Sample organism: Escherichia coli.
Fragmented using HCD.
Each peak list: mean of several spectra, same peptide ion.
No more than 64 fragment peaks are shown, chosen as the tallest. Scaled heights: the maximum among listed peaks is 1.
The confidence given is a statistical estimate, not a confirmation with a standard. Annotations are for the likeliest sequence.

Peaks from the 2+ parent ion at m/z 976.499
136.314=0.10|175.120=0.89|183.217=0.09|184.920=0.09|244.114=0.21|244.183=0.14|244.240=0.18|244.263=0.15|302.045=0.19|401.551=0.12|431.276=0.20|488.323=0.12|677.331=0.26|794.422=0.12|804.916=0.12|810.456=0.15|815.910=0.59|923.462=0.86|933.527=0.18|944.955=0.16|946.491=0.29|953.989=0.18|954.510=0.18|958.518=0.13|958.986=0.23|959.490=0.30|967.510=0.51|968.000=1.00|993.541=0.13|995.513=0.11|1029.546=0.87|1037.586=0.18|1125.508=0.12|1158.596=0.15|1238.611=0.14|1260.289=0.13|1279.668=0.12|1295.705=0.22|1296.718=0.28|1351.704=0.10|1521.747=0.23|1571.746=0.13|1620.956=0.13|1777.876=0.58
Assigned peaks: 175.12 y1; 431.28 y3; 794.42 y6; 923.46 y7; 1125.51 y9; 1238.61 y10; 1351.70 y11; 1029.55 b9; 1158.60 b10; 1521.75 b13; 1777.88 b15; 810.46 b7-NH3; 967.51 precursor-H2O²⁺; 968.00 precursor-NH3²⁺
Assignment: AMRELLLSDEYAEQKR
ID confidence: probable
Explained intensity: 52%; Bonds covered: 7 of 15; Protein match: Negative modulator of initiation of replication (seqA, P0AFY8); Protein positions: 71-86; Order taken from the database: A1-L5, S8-D9, Y11-E13, Q14-K15